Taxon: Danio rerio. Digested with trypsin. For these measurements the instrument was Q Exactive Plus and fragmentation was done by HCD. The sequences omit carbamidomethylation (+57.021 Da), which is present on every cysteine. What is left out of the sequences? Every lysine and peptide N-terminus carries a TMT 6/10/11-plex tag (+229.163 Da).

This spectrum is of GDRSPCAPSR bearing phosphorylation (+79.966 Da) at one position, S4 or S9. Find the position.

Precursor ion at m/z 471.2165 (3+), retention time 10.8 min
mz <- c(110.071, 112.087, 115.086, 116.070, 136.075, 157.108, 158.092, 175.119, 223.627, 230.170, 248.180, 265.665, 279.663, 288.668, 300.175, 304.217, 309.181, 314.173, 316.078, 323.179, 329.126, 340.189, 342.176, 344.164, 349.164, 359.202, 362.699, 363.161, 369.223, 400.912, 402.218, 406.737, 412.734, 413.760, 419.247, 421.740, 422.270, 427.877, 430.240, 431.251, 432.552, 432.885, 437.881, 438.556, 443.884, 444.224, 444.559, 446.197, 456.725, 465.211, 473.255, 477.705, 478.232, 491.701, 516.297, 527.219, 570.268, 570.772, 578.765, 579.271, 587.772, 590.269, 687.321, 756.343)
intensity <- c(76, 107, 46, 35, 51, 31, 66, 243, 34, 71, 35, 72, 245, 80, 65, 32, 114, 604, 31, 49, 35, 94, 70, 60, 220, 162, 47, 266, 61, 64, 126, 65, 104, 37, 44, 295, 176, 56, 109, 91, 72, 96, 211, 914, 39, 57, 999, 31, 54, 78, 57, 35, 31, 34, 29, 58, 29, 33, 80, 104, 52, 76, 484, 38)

Checked against y3 at 359.202, b4^2 at 363.161 and y6 at 687.321: S4 fits, no fit for S9. The peptide is GDRS[+79.9663]PCAPSR, with the modification on S4.

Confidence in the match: 99%
Fragment ions:
ion	m/z
immonium R-NH3	112.09
y1-H2O	157.11
y1-NH3	158.09
y1	175.12
tag ion	230.17
b3^2	279.66
b4-H3PO4^2	314.17
int. PCA	329.13
y3-NH3	342.18
y6^2	344.16
y3	359.20
b5-H3PO4^2	362.70
b4^2	363.16
b2	402.22
y4	430.24
prec-H3PO4^3	438.56
y8-H3PO4^2	456.73
prec-H2O^3	465.21
b7-H3PO4^2	478.23
b6^2	491.70
b7^2	527.22
y5	590.27
y6	687.32
y7-H3PO4	756.34